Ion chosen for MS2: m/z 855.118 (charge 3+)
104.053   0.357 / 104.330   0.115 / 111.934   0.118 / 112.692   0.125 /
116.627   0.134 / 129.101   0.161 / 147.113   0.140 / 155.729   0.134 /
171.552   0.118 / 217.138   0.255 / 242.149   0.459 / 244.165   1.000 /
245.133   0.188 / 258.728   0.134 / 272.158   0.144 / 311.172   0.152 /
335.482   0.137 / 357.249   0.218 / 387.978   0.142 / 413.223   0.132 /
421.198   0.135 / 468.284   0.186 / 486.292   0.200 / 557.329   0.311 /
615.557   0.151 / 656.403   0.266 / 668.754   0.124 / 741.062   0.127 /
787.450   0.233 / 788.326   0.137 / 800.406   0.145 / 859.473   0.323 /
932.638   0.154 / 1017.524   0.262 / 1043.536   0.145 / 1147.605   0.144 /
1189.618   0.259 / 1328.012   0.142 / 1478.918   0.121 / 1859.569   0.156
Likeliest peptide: SALQFAASIAGLMITTEAMVAELPK (prob. 0.90)
Formula: C114H191N27O35S2 | Calculated monoisotopic mass: 2562.3437 Da | Matched intensity: 57% | Cleavages seen: 10 of 24 | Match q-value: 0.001 | Precursor neutral mass: 2562.332 Da | Stretches of unproven order: S1-L3, Q4-G11, L12-I14, T15-A18
Ions assigned:
147.113	y1
244.165	y2
357.249	y3
486.292	y4
557.329	y5
656.403	y6
787.450	y7
1189.618	y11
272.158	b3
1017.524	b11
129.101	y1-H2O
468.284	y4-H2O
217.138	int LM-CO
242.149	int LQ
245.133	int LM
104.053	immonium M

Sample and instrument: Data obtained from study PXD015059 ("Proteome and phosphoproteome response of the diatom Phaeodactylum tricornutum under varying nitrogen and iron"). Recorded for this sample: organism: Phaeodactylum tricornutum; material: cells. Digestion enzyme: trypsin. Instrument = LTQ Orbitrap Velos.